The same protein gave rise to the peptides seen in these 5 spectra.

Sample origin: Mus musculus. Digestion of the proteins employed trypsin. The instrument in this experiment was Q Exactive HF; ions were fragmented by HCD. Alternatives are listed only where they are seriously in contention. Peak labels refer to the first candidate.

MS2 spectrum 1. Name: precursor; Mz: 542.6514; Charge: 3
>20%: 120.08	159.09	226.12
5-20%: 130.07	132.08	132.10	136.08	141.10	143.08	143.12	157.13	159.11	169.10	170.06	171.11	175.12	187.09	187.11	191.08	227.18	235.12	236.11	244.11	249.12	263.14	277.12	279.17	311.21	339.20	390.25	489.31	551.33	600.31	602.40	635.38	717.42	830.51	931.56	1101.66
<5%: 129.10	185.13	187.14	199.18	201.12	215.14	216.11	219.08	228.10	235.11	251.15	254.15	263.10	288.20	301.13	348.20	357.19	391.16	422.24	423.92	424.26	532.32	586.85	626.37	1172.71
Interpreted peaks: 159.09 immonium W | 226.12 PAG internal | 159.11 VS-CO internal | 931.56 y(8) | 635.38 y(12)++ | 169.10 PA internal | 717.42 y(6) | 141.10 PA-CO internal | 175.12 y(1) | 602.40 y(5) | 390.25 y(3) | 187.11 VS internal | 339.20 PAGI internal | 830.51 y(7) | 1101.66 y(10) | 244.11 GW internal | 143.12 a(2) | 489.31 y(4) | 171.11 b(2) | 551.33 y(10)++ | 424.26 y(12)+++ isotope | 215.14 IT internal | 1172.71 y(11) | 586.85 y(11)++ | 216.11 GW-CO internal | 187.14 IT-CO internal | 423.92 y(12)+++ | 357.19 b(3) | 626.37 y(12)-H2O++
Candidate sequences: {"LGWPAGITLDLVSKR": "99%"}

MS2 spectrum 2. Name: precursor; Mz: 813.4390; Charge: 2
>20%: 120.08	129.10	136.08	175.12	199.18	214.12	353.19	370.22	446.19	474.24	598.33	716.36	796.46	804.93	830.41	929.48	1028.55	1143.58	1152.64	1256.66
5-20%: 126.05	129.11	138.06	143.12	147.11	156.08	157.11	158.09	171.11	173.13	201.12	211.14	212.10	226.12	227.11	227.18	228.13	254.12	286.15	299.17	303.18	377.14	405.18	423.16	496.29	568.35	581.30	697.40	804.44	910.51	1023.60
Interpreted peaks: 598.33 b(5) | 474.24 y(4) | 175.12 y(1) | 804.93 precursor-NH3++ | 1028.55 y(9) | 1152.64 b(10) | 370.22 b(3) | 353.19 b(3)-NH3 | 929.48 y(8) | 830.41 y(7) | 1143.58 y(10) | 214.12 b(2) | 716.36 y(6) | 1256.66 y(11) | 796.46 b(7) | 804.44 precursor-H2O++ | 158.09 y(1)-NH3 | 910.51 b(8) | 697.40 b(6) | 1023.60 b(9) | 581.30 b(5)-NH3 | 228.13 NL internal | 286.15 y(2)-NH3 | 303.18 y(2) | 157.11 y(1)-H2O
Candidate sequences: {"VNRIDVVNLEGNQR": "99%"}

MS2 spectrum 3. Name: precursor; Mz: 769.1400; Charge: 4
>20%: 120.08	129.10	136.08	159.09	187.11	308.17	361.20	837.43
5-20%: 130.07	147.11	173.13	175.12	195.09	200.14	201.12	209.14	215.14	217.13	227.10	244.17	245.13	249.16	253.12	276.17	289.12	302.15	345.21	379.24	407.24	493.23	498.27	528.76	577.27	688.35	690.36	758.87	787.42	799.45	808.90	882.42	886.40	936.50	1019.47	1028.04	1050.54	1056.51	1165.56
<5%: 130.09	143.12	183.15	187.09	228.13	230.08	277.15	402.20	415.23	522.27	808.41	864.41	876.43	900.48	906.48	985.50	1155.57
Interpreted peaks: 361.20 y(2) | 120.08 immonium F | 837.43 y(6) | 308.17 b(3) | 159.09 immonium W | 690.36 y(5) | 175.12 y(1) | 217.13 PF-CO internal | 1165.56 y(9) | 577.27 y(4) | 758.87 b(14)-H2O++ | 201.12 TV internal | 302.15 PFG internal | 1050.54 y(8) | 276.17 FK internal | 1028.04 y(17)++ | 173.13 TV-CO internal | 1019.47 b(9) | 245.13 PF internal | 936.50 y(7) | 379.24 a(4) | 195.09 GH internal | 407.24 b(4) | 808.90 b(15)-NH3++ | 215.14 LT internal | 808.41 b(15)-H2O++ | 230.08 DN internal | 864.41 b(8)-H2O | 143.12 a(2) | 415.23 PFGL internal | 522.27 b(5)
Candidate sequences: {"LGHVDQMTHPFGLTVFKDNVFLTDWR": "99%"}

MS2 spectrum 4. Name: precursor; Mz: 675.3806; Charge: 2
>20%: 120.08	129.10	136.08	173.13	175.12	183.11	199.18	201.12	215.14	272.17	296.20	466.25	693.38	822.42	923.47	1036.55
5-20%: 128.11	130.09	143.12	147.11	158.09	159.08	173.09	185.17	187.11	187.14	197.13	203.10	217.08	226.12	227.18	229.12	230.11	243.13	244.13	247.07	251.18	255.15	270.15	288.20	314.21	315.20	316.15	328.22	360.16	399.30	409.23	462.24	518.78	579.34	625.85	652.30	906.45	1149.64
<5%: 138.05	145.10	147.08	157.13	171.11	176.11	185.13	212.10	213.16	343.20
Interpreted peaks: 923.47 y(8) | 296.20 b(3)-H2O | 272.17 y(2) | 1036.55 y(9) | 183.11 b(2)-H2O | 201.12 b(2) | 175.12 y(1) | 822.42 y(7) | 173.13 a(2) | 693.38 y(6) | 466.25 y(4) | 215.14 TL internal | 199.18 LI-CO internal | 187.14 TL-CO internal | 1149.64 y(10) | 314.21 b(3) | 227.18 LI internal | 579.34 y(5) | 409.23 y(3) | 906.45 y(8)-NH3 | 197.13 TL-H2O internal | 328.22 TLI internal | 462.24 y(8)++ | 518.78 y(9)++ | 143.12 LG-CO internal | 255.15 y(2)-NH3 | 158.09 y(1)-NH3 | 625.85 y(11)++ | 171.11 LG internal
Candidate sequences: {"VTLITENLGHPR": "99%"}

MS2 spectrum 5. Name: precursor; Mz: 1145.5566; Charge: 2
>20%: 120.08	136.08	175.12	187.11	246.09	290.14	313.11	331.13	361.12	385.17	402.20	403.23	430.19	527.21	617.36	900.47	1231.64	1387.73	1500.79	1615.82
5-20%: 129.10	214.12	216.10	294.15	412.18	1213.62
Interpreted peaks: 175.12 y(1) | 1231.64 y(11) | 1387.73 y(13) | 331.13 b(4) | 900.47 y(8) | 120.08 immonium F | 527.21 b(6)-NH3 | 430.19 b(5) | 361.12 NMD internal | 1500.79 y(14) | 187.11 VS internal | 385.17 GPET internal | 246.09 NM internal | 1615.82 y(15) | 402.20 a(5) | 403.23 y(3) | 290.14 y(2) | 617.36 y(5) | 313.11 b(4)-H2O | 1213.62 y(11)-H2O | 412.18 b(5)-H2O | 214.12 VN internal | 216.10 b(3)
Candidate sequences: {"SGADVNMDIGVSPFGPETIIDR": "99%"}

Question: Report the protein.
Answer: Low-density lipoprotein receptor-related protein 2 (Lrp2, A2ARV4).